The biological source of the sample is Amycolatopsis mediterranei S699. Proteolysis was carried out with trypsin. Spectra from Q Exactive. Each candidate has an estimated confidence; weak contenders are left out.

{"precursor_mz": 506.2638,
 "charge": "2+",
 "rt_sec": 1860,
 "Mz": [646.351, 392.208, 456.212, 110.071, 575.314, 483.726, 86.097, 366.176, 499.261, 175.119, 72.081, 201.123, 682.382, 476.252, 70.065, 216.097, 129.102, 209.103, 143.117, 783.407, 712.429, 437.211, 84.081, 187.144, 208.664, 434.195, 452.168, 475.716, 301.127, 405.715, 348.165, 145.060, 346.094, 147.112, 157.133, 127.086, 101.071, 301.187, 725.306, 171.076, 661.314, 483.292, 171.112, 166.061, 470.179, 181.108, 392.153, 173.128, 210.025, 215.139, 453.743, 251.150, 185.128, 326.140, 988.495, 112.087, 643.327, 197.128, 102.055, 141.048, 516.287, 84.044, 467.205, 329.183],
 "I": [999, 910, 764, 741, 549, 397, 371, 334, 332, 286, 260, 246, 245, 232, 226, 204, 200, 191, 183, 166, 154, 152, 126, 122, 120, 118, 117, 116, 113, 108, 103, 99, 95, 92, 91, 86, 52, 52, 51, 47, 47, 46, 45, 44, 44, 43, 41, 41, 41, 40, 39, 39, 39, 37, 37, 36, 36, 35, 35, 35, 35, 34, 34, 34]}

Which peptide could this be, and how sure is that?
DIHAVATER
Estimated probability: 0.99

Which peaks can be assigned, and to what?
y6 (646.351), y7 2+ (392.208), immonium H (110.071), y5 (575.314), immonium L/I (86.097), b3 (366.176), y1 (175.119), immonium V (72.081), a2 (201.123), int. HA (209.103), int. AV-CO (143.117), y7 (783.407), b4 (437.211), b3-H2O (348.165), int. AV (171.112), int. HA-CO (181.108), int. IH (251.150), immonium R-NH3 (112.087), immonium E (102.055), immonium E-H2O (84.044)

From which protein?
10 kDa chaperonin (RAM_47195, A0A9R0UE76), residues 93 to 101.

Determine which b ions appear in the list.
b3 and b4.

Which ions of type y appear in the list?
y1, y5, y6 and y7.